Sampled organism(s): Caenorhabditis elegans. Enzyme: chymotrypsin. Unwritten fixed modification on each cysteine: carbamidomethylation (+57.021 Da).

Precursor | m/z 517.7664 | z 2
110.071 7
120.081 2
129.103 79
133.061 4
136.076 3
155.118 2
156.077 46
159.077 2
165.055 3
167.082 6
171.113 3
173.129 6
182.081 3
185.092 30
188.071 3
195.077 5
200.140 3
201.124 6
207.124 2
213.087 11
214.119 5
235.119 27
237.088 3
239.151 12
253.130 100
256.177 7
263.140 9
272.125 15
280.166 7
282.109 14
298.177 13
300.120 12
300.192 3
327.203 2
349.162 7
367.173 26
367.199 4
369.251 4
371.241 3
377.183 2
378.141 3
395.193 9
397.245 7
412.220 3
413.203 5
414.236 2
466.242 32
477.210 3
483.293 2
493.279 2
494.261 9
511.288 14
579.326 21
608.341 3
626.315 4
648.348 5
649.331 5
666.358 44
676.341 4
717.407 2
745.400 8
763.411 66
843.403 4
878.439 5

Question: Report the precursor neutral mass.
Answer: The neutral mass is 1033.518 Da, from (m/z − 1.00728) × 2.

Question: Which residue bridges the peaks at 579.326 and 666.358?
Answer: Subtraction gives 87.032, which matches the residue mass of serine (S) (87.032).

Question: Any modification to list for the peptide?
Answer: No modifications to list.

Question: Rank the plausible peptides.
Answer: GVDPSLVNPH [near certain]

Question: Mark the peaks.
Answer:
mz,ion
110.071,H immonium
129.103,a2
156.077,y1
167.082,int(PS-H2O)
173.129,int(SL-CO)
185.092,int(PS)
201.124,int(SL)
213.087,int(DP)
214.119,int(VN)
235.119,y2-H2O
253.130,y2
272.125,b3
280.166,int(PSL-H2O)
282.109,int(DPS-H2O)
298.177,int(PSL)
300.120,int(DPS)
300.192,int(SLV)
327.203,int(LVN)
349.162,y3-H2O
367.173,y3
397.245,int(PSLV)
413.203,int(DPSL)
414.236,int(SLVN)
466.242,y4
511.288,int(PSLVN)
579.326,y5
608.341,int(PSLVNP)
648.348,y6-H2O
649.331,y6-NH3
666.358,y6
745.400,y7-H2O
763.411,y7
878.439,y8

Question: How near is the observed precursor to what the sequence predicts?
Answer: The calculated m/z is 517.7669, so the error is -1.0 ppm.